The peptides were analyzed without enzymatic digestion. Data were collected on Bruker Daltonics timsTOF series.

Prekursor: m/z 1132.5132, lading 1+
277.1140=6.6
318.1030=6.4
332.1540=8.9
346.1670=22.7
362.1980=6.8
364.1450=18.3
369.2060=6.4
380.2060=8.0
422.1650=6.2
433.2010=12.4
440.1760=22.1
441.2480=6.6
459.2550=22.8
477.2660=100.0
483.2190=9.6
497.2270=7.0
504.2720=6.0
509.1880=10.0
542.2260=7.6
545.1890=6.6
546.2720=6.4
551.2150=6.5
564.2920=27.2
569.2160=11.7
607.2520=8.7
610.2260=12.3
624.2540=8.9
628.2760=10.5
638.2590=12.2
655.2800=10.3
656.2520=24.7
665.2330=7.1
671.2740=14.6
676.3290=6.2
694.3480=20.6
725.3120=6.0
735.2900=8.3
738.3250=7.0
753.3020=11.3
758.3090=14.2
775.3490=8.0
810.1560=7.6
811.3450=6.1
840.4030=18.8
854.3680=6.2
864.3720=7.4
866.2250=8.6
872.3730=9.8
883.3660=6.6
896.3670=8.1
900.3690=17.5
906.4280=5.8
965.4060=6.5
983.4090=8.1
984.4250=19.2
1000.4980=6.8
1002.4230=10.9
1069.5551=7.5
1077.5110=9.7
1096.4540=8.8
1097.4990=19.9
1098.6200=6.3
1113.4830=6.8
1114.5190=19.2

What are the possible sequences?
EYFESPFTI
Confidence: very strong
Next best: none in contention

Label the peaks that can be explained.
380.2060 y3, 477.2660 y4, 564.2920 y5, 840.4030 y7, 440.1760 b3, 569.2160 b4, 656.2520 b5, 753.3020 b6, 900.3690 b7, 362.1980 y3-H2O, 459.2550 y4-H2O, 551.2150 b4-H2O, 735.2900 b6-H2O, 983.4090 b8-H2O, 725.3120 a6, 872.3730 a7, 1114.5190 parent-H2O, 277.1140 int(FE), 332.1540 int(SPF), 346.1670 int(PFT), 364.1450 int(FES), 433.2010 int(SPFT)

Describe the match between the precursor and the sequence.
Since the calculated m/z is 1132.5197, the error works out to -5.8 ppm.